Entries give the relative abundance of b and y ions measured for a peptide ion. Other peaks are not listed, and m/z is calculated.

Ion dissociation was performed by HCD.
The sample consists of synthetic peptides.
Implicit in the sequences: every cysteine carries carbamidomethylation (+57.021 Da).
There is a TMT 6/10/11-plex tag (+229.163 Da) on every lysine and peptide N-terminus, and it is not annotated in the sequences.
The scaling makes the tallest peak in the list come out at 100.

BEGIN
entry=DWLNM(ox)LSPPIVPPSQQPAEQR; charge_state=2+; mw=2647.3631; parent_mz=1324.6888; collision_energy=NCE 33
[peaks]
175.119:6 y1
303.178:10 y2
345.197:18 b1
432.220:2 y3
531.276:14 b2
600.310:17 y5
644.361:19 b3
728.369:4 y6
758.403:15 b4
772.415:6 y14^2
856.427:3 y7
905.439:12 b5
943.459:3 y8
1018.523:17 b6
1040.512:8 y9
1105.555:45 b7
1137.565:100 y10
1236.633:11 y11
1349.717:3 y12
1412.745:4 b10
1446.770:5 y13
1511.813:11 b11
1543.823:27 y14
1630.855:4 y15
END

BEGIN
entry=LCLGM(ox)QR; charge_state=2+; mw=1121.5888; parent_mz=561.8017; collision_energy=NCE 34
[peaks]
175.119:100 y1
303.178:25 y2
343.254:75 b1
503.285:75 b2
616.369:50 b3
673.390:100 b4
780.349:25 y6
820.426:25 b5
END

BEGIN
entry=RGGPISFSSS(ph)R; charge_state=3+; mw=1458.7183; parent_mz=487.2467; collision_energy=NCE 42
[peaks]
175.119:100 y1
193.639:17 b1^2
222.150:16 b2^2
250.661:44 b3^2
299.187:83 b4^2
355.729:38 b5^2
399.245:56 b6^2
472.779:37 b7^2
500.314:19 b3
516.295:22 b8^2
597.367:16 b4
710.451:11 b5
END

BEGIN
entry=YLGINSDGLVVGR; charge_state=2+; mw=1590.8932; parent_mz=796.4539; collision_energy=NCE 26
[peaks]
175.119:13 y1
232.140:6 y2
331.209:6 y3
393.234:41 b1
430.277:3 y4
506.318:31 b2
563.339:12 b3
600.383:100 y6
676.423:17 b4
790.466:9 b5
802.442:6 y8
916.485:14 y9
992.525:78 b7
1029.569:7 y10
1049.547:9 b8
1086.590:31 y11
1162.631:10 b9
1199.674:28 y12
1261.699:14 b10
1360.767:6 b11
1417.789:6 b12
END

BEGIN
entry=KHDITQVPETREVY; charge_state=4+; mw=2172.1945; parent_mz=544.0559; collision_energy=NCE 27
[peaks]
182.081:7 y1
318.204:4 b4^3
351.887:4 b5^3
394.573:20 b6^3
420.261:10 b3^2
427.596:5 b7^3
447.222:46 y7^2
476.803:9 b4^2
496.756:1 y8^2
527.326:17 b5^2
591.356:100 b6^2
631.691:3 b12^3
640.890:34 b7^2
664.714:7 b13^3
667.341:8 y5
796.384:5 y6
893.436:49 y7
992.505:1 y8
END

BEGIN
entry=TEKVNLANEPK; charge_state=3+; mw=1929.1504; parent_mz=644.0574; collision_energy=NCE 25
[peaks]
237.168:2 y2^2
331.218:2 b1
376.276:4 y1
409.263:4 b3^2
458.797:10 b4^2
460.260:2 b2
473.328:60 y2
515.818:19 b5^2
572.361:33 b6^2
602.371:10 y3
607.879:54 b7^2
664.901:25 b8^2
716.414:27 y4
729.422:100 b9^2
735.956:8 y9^2
787.451:17 y5
800.477:6 y10^2
900.535:10 y6
1014.578:4 y7
1214.751:2 b7
END

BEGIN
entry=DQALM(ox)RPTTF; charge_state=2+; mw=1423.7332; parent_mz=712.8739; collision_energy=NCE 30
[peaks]
267.134:11 y2
345.197:100 b1
465.234:22 y4
473.256:22 b2
480.760:33 b6^2
544.293:22 b3
630.334:11 b9^2
657.377:33 b4
1080.551:11 y9
END

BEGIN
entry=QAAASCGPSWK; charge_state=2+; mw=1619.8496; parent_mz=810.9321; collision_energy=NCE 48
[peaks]
358.229:100 b1
376.276:33 y1
429.266:64 b2
500.303:44 b3
562.355:11 y2
571.340:20 b4
649.387:2 y3
658.372:8 b5
746.440:5 y4
803.461:3 y5
818.403:3 b6
875.424:3 b7
END

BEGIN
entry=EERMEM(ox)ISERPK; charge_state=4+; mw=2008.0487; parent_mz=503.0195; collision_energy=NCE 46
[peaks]
237.168:16 y2^2
315.218:15 y3^2
322.682:33 b3^2
359.213:28 b1
376.276:51 y1
379.740:9 y4^2
388.202:6 b4^2
423.256:20 y5^2
452.723:38 b5^2
473.328:100 y2
479.798:17 y6^2
488.255:28 b2
526.241:4 b6^2
817.397:7 b11^2
845.504:2 y5
904.440:2 b5
END

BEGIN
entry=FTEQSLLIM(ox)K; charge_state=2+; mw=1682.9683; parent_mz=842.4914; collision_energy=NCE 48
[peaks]
376.276:48 y1
377.239:100 b1
478.286:41 b2
607.329:53 b3
735.387:52 b4
822.419:57 b5
935.504:21 b6
1048.588:8 b7
END

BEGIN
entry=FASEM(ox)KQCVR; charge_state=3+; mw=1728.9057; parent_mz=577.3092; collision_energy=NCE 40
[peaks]
175.119:100 y1
274.187:17 y2
377.239:56 b1
434.218:14 y3
448.276:44 b2
460.271:24 y5^2
535.308:41 b3
562.277:16 y4
584.825:7 b6^2
648.855:5 b7^2
664.350:43 b4
677.344:8 y9^2
919.534:3 y5
1282.645:3 y8
1353.682:21 y9
END

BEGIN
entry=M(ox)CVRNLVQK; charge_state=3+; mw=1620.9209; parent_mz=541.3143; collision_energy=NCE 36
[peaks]
252.671:5 y2^2
302.205:4 y3^2
376.276:44 y1
377.206:4 b1
396.707:7 b4^2
453.728:5 b5^2
493.819:5 y6^2
504.334:100 y2
510.270:3 b6^2
537.236:5 b2
543.353:34 y7^2
559.804:4 b7^2
603.403:48 y3
623.369:31 y8^2
636.305:4 b3
830.530:21 y5
END

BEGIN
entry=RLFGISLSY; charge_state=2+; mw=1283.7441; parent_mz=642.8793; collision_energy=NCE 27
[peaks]
182.081:13 y1
269.113:39 y2
382.197:3 y3
386.271:3 b1
408.768:7 b5^2
452.284:15 b6^2
469.229:4 y4
499.355:2 b2
508.826:59 b7^2
552.342:100 b8^2
639.335:2 y6
646.424:6 b3
703.445:4 b4
816.529:15 b5
903.561:16 b6
1016.645:31 b7
1103.677:11 b8
END

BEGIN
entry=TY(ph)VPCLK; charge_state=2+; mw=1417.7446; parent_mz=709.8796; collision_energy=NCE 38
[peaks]
331.218:18 b1
373.725:4 y4^2
376.276:36 y1
489.360:17 y2
574.248:35 b2
649.390:7 y3
673.316:50 b3
746.443:100 y4
770.369:2 b4
845.512:10 y5
930.399:8 b5
1043.483:6 b6
1088.541:3 y6
END